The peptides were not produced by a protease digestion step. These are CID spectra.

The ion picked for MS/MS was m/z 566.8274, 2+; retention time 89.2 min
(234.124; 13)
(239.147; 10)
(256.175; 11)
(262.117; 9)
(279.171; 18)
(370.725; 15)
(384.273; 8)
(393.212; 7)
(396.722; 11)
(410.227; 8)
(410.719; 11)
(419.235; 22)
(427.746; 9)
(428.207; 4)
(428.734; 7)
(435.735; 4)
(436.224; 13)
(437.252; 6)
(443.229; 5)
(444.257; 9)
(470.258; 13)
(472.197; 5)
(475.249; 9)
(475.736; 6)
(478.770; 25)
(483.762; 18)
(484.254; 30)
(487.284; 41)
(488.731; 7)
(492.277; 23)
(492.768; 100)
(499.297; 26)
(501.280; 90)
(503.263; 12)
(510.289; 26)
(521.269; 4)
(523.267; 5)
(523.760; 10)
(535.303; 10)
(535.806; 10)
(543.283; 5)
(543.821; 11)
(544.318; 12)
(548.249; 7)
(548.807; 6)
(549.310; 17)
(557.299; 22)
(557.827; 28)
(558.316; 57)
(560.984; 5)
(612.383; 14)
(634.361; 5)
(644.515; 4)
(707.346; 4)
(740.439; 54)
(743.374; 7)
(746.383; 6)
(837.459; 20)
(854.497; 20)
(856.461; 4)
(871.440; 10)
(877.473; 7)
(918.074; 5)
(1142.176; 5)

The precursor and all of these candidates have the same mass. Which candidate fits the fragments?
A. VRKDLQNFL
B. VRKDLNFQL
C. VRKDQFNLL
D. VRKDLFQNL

A, sequence VRKDLQNFL.

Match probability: 99%
Labelled peaks:
* 492.77 = b8-NH3^2
* 501.28 = b8^2
* 558.32 = parent-NH3^2
* 740.44 = b6
* 557.83 = parent-H2O^2
* 499.30 = b4
* 492.28 = b8-H2O^2
* 419.24 = b7-NH3^2
* 854.50 = b7
* 837.46 = b7-NH3
* 279.17 = y2
* 370.73 = b6^2
* 612.38 = b5
* 234.12 = int. NF-CO
* 503.26 = y4-H2O
* 256.18 = b2
* 239.15 = b2-NH3
* 262.12 = int. NF
* 427.75 = b7^2
* 384.27 = b3
* 877.47 = y7
* 393.21 = y3
* 634.36 = y5
* 521.27 = y4